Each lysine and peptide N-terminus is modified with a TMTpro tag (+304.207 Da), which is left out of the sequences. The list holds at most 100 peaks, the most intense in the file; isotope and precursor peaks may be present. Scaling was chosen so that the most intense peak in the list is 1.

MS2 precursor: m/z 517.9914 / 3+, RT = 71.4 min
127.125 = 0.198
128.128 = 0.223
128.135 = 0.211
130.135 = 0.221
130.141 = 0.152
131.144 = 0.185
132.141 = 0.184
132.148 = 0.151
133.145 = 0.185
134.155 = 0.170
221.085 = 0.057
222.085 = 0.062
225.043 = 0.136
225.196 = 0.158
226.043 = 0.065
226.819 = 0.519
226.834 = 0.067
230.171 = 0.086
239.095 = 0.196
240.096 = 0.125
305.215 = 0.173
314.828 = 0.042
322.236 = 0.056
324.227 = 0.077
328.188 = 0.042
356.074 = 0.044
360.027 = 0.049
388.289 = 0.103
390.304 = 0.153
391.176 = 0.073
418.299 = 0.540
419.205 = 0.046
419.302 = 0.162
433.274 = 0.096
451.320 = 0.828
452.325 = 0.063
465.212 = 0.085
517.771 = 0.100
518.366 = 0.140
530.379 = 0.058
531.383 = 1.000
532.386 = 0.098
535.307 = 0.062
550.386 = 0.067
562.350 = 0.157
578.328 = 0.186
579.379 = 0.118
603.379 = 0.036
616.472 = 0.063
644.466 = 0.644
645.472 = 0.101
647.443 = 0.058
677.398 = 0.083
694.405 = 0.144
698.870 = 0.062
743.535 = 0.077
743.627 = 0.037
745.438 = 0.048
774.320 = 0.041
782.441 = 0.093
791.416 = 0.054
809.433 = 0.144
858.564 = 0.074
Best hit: ILIVDDQK (99%)
Elemental formula: C58[13C]14H124N12[15N]4O20
Monoisotopic mass: 1550.9529 Da
Precursor mass error: -0.3 ppm
Cleavages seen: 7 of 7
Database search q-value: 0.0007
Observed mass: 1550.952 Da
Order not fixed by the main ion series: none
Assigned peaks: 451.32 y1 | 579.38 y2 | 694.41 y3 | 809.43 y4 | 418.30 b1 | 531.38 b2 | 644.47 b3 | 743.54 b4 | 858.56 b5 | 562.35 y2-NH3 | 791.42 y4-H2O | 390.30 a1 | 616.47 a3 | 328.19 internal IVD | 305.22 tag ion | 127.13 tag reporter | 128.13 tag reporter | 128.14 tag reporter | 130.14 tag reporter | 130.14 tag reporter | 131.14 tag reporter | 132.14 tag reporter | 132.15 tag reporter | 133.15 tag reporter | 134.16 tag reporter | 419.30 b1 isotope | 452.33 y1 isotope | 532.39 b2 isotope | 645.47 b3 isotope

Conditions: Biological source: Bdellovibrio bacteriovorus HD100. The sample: strain: HD100 and K-12 MG1655; material: cell pellet; genotype: wild type; medium: Ca/HEPES buffer. Digested with trypsin. The measurements were made on Orbitrap Fusion Lumos.